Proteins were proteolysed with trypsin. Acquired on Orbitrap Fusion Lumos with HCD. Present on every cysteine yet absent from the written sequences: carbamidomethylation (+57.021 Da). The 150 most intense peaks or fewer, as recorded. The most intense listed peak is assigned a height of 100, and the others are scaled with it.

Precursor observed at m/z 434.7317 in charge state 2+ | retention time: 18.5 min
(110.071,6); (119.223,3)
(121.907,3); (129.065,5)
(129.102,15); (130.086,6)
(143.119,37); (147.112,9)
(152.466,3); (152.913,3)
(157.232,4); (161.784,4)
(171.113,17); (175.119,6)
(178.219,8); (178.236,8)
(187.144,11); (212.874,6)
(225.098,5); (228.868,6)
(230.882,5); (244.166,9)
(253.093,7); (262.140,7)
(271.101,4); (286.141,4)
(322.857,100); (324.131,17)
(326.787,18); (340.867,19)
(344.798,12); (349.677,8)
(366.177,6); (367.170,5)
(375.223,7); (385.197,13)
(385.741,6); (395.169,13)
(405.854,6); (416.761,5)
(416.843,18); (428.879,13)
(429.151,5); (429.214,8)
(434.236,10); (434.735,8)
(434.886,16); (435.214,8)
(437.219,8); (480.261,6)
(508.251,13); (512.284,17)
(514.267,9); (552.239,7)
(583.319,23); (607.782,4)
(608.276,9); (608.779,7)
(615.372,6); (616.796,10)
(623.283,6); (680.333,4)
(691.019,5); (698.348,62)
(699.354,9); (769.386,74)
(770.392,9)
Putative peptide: VADAHLDK [99%]
Mods: none; Formula: C37H61N11O13; Intensity explained: 45%; Neutral mass: 867.449 Da
Identified fragments:
y1: 147.112
y2: 262.140
y3: 375.223
y4: 512.284
y5: 583.319
y6: 698.348
y6^2+: 349.677
y7: 769.386
y7^2+: 385.197
b2: 171.113
b3: 286.141
y1-H2O: 129.102
y1-NH3: 130.086
y6-H2O: 680.333
a2: 143.119
int DAH: 324.131
int HLD: 366.177
int ADAH: 395.169
immonium H: 110.071
y6 isotope: 699.354
y7 isotope: 770.392